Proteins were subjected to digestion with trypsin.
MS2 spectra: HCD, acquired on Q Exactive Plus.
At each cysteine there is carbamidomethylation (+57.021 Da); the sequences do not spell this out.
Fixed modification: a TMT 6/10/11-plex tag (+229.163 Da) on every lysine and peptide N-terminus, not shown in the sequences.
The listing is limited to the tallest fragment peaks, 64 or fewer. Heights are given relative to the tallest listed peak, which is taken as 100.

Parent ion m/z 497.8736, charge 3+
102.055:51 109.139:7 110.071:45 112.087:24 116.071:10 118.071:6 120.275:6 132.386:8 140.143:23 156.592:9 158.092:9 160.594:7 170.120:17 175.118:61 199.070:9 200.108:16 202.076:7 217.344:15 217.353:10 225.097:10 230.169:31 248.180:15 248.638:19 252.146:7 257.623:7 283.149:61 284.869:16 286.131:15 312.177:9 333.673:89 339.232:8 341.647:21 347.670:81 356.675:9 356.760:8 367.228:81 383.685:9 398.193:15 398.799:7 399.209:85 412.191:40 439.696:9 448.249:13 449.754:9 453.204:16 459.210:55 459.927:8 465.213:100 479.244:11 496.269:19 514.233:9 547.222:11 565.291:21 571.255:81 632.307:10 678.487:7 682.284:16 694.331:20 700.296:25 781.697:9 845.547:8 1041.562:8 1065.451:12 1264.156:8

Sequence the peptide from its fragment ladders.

The precursor, m/z 497.8736 with charge state 3+, has neutral mass 1490.599 Da.

We read the y series from the C-terminus, starting from water plus a proton (19.018):
y1 175.118: +156.100 = R
y2 312.177: +137.059 = H
y3 399.209: +87.032 = S
y4 514.233: +115.024 = D
y5 571.255: +57.022 = G
y6 700.296: +129.041 = E
Interval from the last y ion to the full peptide (MH+): 791.31 = a gap (residues unknown)

For the b series, read from the N-terminus and start from a proton (1.007):
b1 367.228: +366.221 = H with the terminal +229.16
b2 496.269: +129.041 = E

The complement of y 700.296 lies 296.05 from b 496.269: a gap (residues unknown)

Partial sequence: HE<gap 296.05>EGDSHR.

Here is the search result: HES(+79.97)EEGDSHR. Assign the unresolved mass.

Gap 296.05 -> S(+79.97)E (296.041)
Whole peptide: calculated 1490.599 Da, measured 1490.599.

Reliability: 99%
Peak identities:
| m/z | ion |
|---|---|
| 102.055 | Imm-E |
| 110.071 | Imm-H |
| 112.087 | Imm-R-NH3 |
| 156.592 | y2++ |
| 158.092 | y1-NH3+ |
| 175.118 | y1+ |
| 200.108 | y3++ |
| 225.097 | int(SH) |
| 230.169 | cleaved tag |
| 248.638 | b2++ |
| 257.623 | y4++ |
| 283.149 | b3-H3PO4++ |
| 286.131 | y5++ |
| 312.177 | y2+ |
| 339.232 | a1+ |
| 341.647 | y6-H2O++ |
| 347.670 | b4-H3PO4++ |
| 367.228 | b1+ |
| 399.209 | y3+ |
| 412.191 | b5-H3PO4++ |
| 465.213 | p-H3PO4+++ |
| 496.269 | b2+ |
| 514.233 | y4+ |
| 565.291 | b3-H3PO4+ |
| 571.255 | y5+ |
| 682.284 | y6-H2O+ |
| 694.331 | b4-H3PO4+ |
| 700.296 | y6+ |